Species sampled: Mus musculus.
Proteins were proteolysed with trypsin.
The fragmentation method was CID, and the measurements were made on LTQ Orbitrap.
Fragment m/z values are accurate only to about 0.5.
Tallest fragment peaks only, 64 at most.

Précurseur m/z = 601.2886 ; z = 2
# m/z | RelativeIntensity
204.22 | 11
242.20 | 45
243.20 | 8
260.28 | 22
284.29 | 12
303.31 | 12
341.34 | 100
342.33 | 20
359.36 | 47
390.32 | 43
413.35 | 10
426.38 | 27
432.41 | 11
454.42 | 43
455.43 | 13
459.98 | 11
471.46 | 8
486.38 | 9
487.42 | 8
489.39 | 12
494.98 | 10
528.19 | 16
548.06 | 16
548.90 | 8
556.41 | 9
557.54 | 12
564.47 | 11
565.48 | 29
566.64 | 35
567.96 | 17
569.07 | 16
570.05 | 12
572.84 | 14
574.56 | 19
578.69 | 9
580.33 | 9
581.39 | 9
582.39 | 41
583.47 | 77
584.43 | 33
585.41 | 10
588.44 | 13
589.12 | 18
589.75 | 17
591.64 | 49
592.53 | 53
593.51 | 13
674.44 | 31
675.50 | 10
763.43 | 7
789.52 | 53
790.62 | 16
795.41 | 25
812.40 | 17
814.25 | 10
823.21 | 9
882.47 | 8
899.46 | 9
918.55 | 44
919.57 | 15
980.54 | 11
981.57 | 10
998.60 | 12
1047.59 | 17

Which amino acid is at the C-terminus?
The residue is lysine (K).

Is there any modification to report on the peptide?
No, none to report.

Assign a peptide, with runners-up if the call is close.
GPEEDANVSVGK
Estimated probability: 99%

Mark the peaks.
204.22: y2
284.29: b3
303.31: y3
390.32: y4
413.35: b4
459.98: y9^2+
489.39: y5
528.19: b5
572.84: y11^2+
581.39: b6-H2O
592.53: p-H2O^2+
674.44: y7
675.50: y7 iso1
789.52: y8
790.62: y8 iso1
795.41: b8-NH3
812.40: b8
882.47: b9-NH3
899.46: b9
918.55: y9
919.57: y9 iso1
980.54: b10-H2O
998.60: b10
1047.59: y10

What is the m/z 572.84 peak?
Ion: y11^2+. m/z: 572.84. Corresponds to the last 11 residues (PEEDANVSVGK), charge 2+.

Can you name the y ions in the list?
y2, y3, y4, y5, y7, y8, y9, y10 and y11.

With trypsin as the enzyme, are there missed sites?
No missed cleavages.